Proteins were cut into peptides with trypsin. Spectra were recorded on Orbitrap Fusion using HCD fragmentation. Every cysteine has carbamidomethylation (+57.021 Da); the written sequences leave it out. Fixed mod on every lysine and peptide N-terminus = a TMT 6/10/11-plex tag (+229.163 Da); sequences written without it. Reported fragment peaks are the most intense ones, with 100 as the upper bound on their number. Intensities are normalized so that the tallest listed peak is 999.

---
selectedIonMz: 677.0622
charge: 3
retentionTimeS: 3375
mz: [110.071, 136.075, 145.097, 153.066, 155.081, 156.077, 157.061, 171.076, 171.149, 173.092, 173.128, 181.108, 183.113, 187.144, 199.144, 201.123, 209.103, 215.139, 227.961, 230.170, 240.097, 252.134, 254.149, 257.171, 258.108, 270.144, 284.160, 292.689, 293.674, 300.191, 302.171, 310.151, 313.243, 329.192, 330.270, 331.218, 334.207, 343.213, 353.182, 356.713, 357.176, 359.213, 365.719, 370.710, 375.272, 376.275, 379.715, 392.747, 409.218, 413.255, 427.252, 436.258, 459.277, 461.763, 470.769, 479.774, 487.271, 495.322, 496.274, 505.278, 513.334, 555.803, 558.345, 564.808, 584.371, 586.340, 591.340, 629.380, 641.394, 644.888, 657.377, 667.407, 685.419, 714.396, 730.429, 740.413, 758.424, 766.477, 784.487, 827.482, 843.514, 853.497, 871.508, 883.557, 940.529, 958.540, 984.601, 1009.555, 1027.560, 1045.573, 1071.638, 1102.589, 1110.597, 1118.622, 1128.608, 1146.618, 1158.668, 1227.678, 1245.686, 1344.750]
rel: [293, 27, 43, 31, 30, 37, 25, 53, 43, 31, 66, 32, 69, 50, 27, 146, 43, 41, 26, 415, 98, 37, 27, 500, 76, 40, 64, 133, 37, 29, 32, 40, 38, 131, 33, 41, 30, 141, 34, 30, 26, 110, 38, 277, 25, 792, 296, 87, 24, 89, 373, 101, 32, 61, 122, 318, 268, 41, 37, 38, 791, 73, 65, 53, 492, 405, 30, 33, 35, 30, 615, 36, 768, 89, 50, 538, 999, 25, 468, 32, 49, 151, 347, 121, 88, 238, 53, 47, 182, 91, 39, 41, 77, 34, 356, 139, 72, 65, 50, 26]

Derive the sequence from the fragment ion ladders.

In neutral form, the 3+ precursor at m/z 677.0622 has a mass of 2028.165 Da.

From the C-terminus, the y series, with water plus one proton (19.018) as its origin:
y1 376.275: +357.257 = K(+229.16)
y2 513.334: +137.059 = H
y3 584.371: +71.037 = A
y4 685.419: +101.048 = T
y5 784.487: +99.068 = V
y6 883.557: +99.070 = V
y7 984.601: +101.044 = T
y8 1071.638: +87.037 = S
y9 1158.668: +87.030 = S
Intact peptide (MH+) less the final y ion: 870.50 = a gap that this step does not resolve

Here is the b series, read from the N-terminus and starting from a proton (1.007):
b1 359.213: +358.206 = E with the terminal +229.16
b2 487.271: +128.058 = Q
b3 586.340: +99.069 = V
b4 657.377: +71.037 = A
b5 758.424: +101.047 = T
b6 871.508: +113.084 = L/I
b7 958.540: +87.032 = S
b8 1045.573: +87.033 = S
b9 1146.618: +101.045 = T
b10 1245.686: +99.068 = V
b11 1344.750: +99.064 = V

Matched peptide: EQVATISSTVVTAHK. Calculated mass: 2028.162 Da. The steps do not tell L from I, so the letters chosen there are not shown by the ladders.

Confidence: confident
Ion assignments:
- 376.275: y_1
- 513.334: y_2
- 257.171: y_2 2+
- 584.371: y_3
- 292.689: y_3 2+
- 685.419: y_4
- 343.213: y_4 2+
- 784.487: y_5
- 392.747: y_5 2+
- 883.557: y_6
- 984.601: y_7
- 1071.638: y_8
- 1158.668: y_9
- 359.213: b_1
- 487.271: b_2
- 586.340: b_3
- 657.377: b_4
- 758.424: b_5
- 871.508: b_6
- 958.540: b_7
- 1045.573: b_8
- 1146.618: b_9
- 1245.686: b_10
- 1344.750: b_11
- 495.322: y_2-H2O
- 667.407: y_4-H2O
- 334.207: y_4-H2O 2+
- 766.477: y_5-H2O
- 740.413: b_5-H2O
- 853.497: b_6-H2O
- 940.529: b_7-H2O
- 1027.560: b_8-H2O
- 1128.608: b_9-H2O
- 1227.678: b_10-H2O
- 331.218: a_1
- 459.277: a_2
- 558.345: a_3
- 629.380: a_4
- 730.429: a_5
- 843.514: a_6
- 1118.622: a_9
- 145.097: int. AT-CO
- 155.081: int. AT-H2O
- 171.149: int. VV-CO
- 173.092: int. AT
- 173.128: int. IS-CO
- 181.108: int. AH-CO
- 183.113: int. IS-H2O
- 187.144: int. TI-CO
- 199.144: int. VV
- 201.123: int. IS
- 209.103: int. AH
- 215.139: int. TI
- 284.160: int. TIS-H2O
- 300.191: int. TVV
- 302.171: int. TIS
- 310.151: int. TAH
- 409.218: int. VTAH
- 110.071: immonium H
- 230.170: cleaved tag